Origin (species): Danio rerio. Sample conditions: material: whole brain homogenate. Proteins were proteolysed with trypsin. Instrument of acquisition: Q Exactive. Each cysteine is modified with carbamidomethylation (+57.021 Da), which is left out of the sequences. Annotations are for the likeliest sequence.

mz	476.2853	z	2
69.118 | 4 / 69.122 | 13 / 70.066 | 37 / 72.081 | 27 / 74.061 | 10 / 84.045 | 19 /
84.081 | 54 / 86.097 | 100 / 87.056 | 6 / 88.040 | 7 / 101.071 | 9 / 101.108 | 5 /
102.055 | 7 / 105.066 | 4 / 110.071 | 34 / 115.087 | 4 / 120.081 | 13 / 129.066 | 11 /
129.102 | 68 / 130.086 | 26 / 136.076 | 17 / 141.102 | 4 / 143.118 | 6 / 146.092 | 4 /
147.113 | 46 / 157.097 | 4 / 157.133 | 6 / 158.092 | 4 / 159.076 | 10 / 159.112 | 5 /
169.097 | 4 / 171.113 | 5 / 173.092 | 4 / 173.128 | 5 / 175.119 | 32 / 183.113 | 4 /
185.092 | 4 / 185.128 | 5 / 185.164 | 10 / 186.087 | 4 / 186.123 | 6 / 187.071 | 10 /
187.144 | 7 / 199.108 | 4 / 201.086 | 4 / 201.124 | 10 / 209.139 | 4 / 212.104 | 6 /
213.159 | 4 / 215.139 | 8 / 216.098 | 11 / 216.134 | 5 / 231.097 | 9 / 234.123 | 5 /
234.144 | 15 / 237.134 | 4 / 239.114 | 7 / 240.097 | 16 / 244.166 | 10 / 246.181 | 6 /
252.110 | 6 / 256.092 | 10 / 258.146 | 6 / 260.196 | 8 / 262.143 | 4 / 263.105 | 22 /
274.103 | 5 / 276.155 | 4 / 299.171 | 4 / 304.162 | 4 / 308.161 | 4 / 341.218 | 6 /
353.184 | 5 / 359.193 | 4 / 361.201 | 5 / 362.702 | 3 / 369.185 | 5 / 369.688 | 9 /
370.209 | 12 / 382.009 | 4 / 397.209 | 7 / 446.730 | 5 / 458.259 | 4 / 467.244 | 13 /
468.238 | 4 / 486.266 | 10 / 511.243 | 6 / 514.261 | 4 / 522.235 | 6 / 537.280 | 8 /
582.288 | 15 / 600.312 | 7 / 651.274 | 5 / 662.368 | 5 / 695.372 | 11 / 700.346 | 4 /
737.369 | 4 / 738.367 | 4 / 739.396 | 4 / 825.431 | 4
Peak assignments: 147.113 (y(1)), 260.196 (y(2)), 370.209 (y(6)(2+)), 213.159 (b(2)), 129.102 (y(1)-H2O), 130.086 (y(1)-NH3), 361.201 (y(6)-H2O(2+)), 185.164 (a(2)), 72.081 (immonium V), 84.045 (immonium E-H2O), 84.081 (immonium K-NH3), 86.097 (immonium L/I), 87.056 (immonium N), 101.108 (immonium K), 102.055 (immonium E), 110.071 (immonium H)
Sequence: LVHNEVLK
ID confidence: good
PTMs: none; Molecular formula: C43H74N12O12; Precursor mass error: +1.2 ppm; Bonds covered: 3 of 7; Source protein: Solute carrier family 35 member C2 isoform X1 (slc35h1, A0AC58IIZ9); Location: 1745-1752; Organism: Danio rerio; Observed mass: 950.556 Da; Order not fixed by the main ion series: L1-V2, H3-V6